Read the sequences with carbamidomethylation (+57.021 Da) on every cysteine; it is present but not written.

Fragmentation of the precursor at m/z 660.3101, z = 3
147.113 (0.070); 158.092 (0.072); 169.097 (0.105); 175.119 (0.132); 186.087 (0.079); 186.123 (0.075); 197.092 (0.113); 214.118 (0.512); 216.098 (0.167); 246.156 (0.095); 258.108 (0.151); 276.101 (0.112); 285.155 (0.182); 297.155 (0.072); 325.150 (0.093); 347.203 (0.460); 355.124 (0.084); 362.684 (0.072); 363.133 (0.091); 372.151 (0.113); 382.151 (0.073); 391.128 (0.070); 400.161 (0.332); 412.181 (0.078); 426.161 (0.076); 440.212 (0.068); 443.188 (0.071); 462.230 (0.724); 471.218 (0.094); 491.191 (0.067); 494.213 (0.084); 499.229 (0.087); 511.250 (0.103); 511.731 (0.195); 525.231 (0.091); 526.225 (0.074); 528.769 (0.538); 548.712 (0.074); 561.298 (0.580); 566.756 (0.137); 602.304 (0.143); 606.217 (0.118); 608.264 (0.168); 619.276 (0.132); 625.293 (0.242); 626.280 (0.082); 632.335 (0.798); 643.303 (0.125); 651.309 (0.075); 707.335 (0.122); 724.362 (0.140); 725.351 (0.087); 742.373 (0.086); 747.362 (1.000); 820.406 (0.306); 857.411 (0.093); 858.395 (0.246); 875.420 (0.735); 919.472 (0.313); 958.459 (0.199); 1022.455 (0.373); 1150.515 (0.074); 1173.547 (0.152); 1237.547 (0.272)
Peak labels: 158.09 is y1-NH3, 175.12 is y1, 186.09 is internal-NA, 186.12 is a2, 197.09 is b2-NH3, 214.12 is b2, 216.10 is internal-SQ, 246.16 is y2, 258.11 is internal-AGE, 276.10 is internal-QM[Oxidation], 285.16 is b3, 325.15 is b4-NH3, 347.20 is y3, 363.13 is internal-SQM[Oxidation], 372.15 is internal-NAGE, 391.13 is internal-M[Oxidation]QD, 462.23 is y4, 471.22 is b5, 491.19 is internal-SQM[Oxidation]Q, 511.73 is y9++, 525.23 is b6-NH3, 561.30 is y5, 566.76 is y10-H2O++, 619.28 is y11++, 625.29 is b7-H2O, 626.28 is b7-NH3, 632.34 is y6, 643.30 is b7, 724.36 is b8-H2O, 725.35 is b8-NH3, 742.37 is b8, 747.36 is y7, 857.41 is y8-H2O, 858.40 is y8-NH3, 875.42 is y8, 958.46 is y9-CH4SO, 1022.46 is y9, 1150.52 is y10, 1173.55 is y11-CH4SO, 1237.55 is y11
Assignment: VNAGEATVSQM[Oxidation]QDAVDTAR
How sure: secure, 99%
Calculated mass: 1977.9062 Da
Error: +1.2 ppm
Matched intensity: 74%
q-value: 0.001
Protein match: Uncharacterized protein (CPAR2_106500, G8B830)
Taxon: Candida parapsilosis
Observed mass: 1977.908 Da
Stretches of unproven order: V1-N2, G4-E5, A6-T7

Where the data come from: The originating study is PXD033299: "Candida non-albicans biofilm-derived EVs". Sampled organism(s): Lodderomyces parapsilosis CDC317. Sample conditions: strain: CDC 317 (ATCC MYA-4646); material: biofilm-derived extracellular vesicles; medium: RPMI 1640; time: 48 h biofilm; setting: biofilm in roller bottles, 37 °C. Proteins were cut into peptides with trypsin. The instrument in this experiment was Q Exactive.